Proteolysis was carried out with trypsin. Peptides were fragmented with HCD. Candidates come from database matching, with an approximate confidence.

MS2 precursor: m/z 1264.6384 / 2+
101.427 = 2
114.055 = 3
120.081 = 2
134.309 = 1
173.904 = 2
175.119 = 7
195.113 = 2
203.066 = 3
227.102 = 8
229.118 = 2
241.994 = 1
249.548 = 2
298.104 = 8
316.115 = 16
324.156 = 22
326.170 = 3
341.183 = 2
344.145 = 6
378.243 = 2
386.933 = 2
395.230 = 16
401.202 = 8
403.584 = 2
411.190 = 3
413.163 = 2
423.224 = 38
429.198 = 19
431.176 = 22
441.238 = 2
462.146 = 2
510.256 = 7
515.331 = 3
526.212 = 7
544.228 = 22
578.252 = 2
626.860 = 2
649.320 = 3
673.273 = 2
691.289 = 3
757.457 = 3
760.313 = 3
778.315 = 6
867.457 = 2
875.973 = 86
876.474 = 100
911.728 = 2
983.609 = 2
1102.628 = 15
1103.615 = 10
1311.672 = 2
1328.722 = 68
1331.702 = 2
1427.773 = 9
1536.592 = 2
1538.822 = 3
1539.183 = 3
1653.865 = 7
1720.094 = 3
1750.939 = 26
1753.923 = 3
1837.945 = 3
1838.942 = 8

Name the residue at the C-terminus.
Arginine (R).

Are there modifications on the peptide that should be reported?
Yes, it bears acetylation on the N-terminus.

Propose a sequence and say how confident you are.
(+42.01)-ASDLDFSPPEVPEPTFLENLLR 99%

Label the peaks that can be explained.
y1 at 175.119, y4 at 515.331, y6 at 757.457, y9 at 1102.628, y11 at 1328.722, y15 at 1750.939, y15^2 at 875.973, b1 at 114.055, b3 at 316.115, b4 at 429.198, b5 at 544.228, b6 at 691.289, y13-H2O at 1538.822, y15-NH3^2 at 867.457, b3-H2O at 298.104, b4-H2O at 411.190, b5-H2O at 526.212, b7-H2O at 760.313, a4 at 401.202, int(PP) at 195.113, int(SD) at 203.066, int(PE) at 227.102, int(DL) at 229.118, int(PPE) at 324.156, int(PEV) at 326.170, int(DLD) at 344.145, int(PPEV) at 423.224, int(SDLD) at 431.176, int(PPEVPE) at 649.320, imm. F at 120.081, y15^2 isotope at 876.474

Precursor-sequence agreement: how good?
The error is +5.5 ppm relative to the theoretical m/z of 1264.6314.

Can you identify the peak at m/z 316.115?
For m/z 316.115, the assignment is b3: the first 3 residues (ASD), charge 1+.